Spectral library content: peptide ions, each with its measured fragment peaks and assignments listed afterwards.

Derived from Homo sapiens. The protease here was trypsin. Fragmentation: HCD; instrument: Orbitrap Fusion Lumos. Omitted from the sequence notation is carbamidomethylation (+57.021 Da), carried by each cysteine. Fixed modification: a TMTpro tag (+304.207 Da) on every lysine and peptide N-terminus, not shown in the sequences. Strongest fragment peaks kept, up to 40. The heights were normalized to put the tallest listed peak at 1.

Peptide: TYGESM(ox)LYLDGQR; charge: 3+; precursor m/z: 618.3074
136.076 <0.092> "imm Y"
153.066 <0.042>
175.119 <0.037> "y1"
178.400 <0.034>
178.403 <0.155>
178.410 <1.000>
187.071 <0.020> "internal-GE"
217.064 <0.019> "internal-SM(ox)-H2O"
233.132 <0.015>
235.075 <0.023> "internal-SM(ox)"
249.160 <0.020>
256.093 <0.026>
360.199 <0.214> "y3"
403.704 <0.031>
406.262 <0.067> "b1"
412.709 <0.049>
475.226 <0.084> "y4"
486.227 <0.019>
496.772 <0.020>
569.326 <0.096> "b2"
588.310 <0.173> "y5"
597.308 <0.032>
626.347 <0.083> "b3"
727.393 <0.029> "a4"
751.373 <0.184> "y6"
755.390 <0.146> "b4"
806.403 <0.019>
824.411 <0.104> "b5-H2O"
842.422 <0.068> "b5"
863.420 <0.016>
864.457 <0.131> "y7"
874.437 <0.016>
925.456 <0.016> "b6-CH4SO"
929.126 <0.018>
947.495 <0.019> "y8-CH4SO"
971.448 <0.023> "b6-H2O"
989.457 <0.088> "b6"
1012.498 <0.016>
1102.541 <0.025> "b7"
1820.985 <0.024>
Certainty: 99%

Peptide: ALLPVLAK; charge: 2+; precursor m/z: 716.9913
120.081 <0.043>
136.076 <0.030>
178.406 <1.000>
178.412 <0.350>
178.416 <0.038>
199.787 <0.031>
217.519 <0.021>
230.170 <0.060>
231.097 <0.065>
305.214 <0.057> "whole tag"
310.212 <0.023> "internal-LPV"
348.257 <0.035> "a1"
376.252 <0.178> "b1"
451.321 <0.137> "y1"
461.340 <0.033> "a2"
489.335 <0.323> "b2"
522.357 <0.122> "y2"
574.425 <0.046> "a3"
602.419 <0.557> "b3"
635.442 <0.132> "y3"
652.399 <0.026>
676.329 <0.030>
734.508 <0.023> "y4"
798.540 <0.089> "b5"
820.487 <0.081>
831.562 <0.543> "y5"
911.626 <0.058> "b6"
929.647 <0.026>
933.574 <0.045>
944.645 <0.106> "y6"
982.661 <0.059> "b7"
1057.730 <0.057> "y7"
1128.767 <0.024>
1147.919 <0.022>
1203.814 <0.043>
1271.840 <0.121>
1272.838 <0.128>
1275.846 <0.064>
1276.851 <0.099>
1277.858 <0.157>
Certainty: 99%

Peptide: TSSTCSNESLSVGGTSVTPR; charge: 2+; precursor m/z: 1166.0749
178.405 <1.000>
178.412 <0.874>
230.170 <0.050>
255.145 <0.070> "y2-NH3"
272.172 <0.117> "y2"
373.220 <0.064> "y3"
406.262 <0.141> "b1"
433.273 <0.051>
451.321 <0.105>
493.294 <0.064> "b2"
504.310 <0.066>
564.404 <0.133>
580.326 <0.070> "b3"
603.379 <0.152>
663.471 <0.055>
681.373 <0.053> "b4"
716.462 <0.154>
734.509 <0.075>
774.411 <0.148> "y8"
841.404 <0.062> "b5"
862.568 <0.055>
937.612 <0.054>
960.510 <0.135> "y10"
1073.596 <0.047> "y11"
1144.563 <0.181>
1157.570 <0.247> "p-NH3++"
1160.627 <0.152> "y12"
1171.521 <0.064> "b8"
1172.525 <0.072> "b8 isotope"
1371.639 <0.064> "b10"
1372.641 <0.070> "b10 isotope"
1404.718 <0.052>
1458.677 <0.052> "b11"
1490.744 <0.061> "y15"
1491.749 <0.085> "y15 isotope"
1651.775 <0.072>
1752.823 <0.047>
1821.855 <0.092>
1839.850 <0.054>
1926.885 <0.107>
Certainty: 99%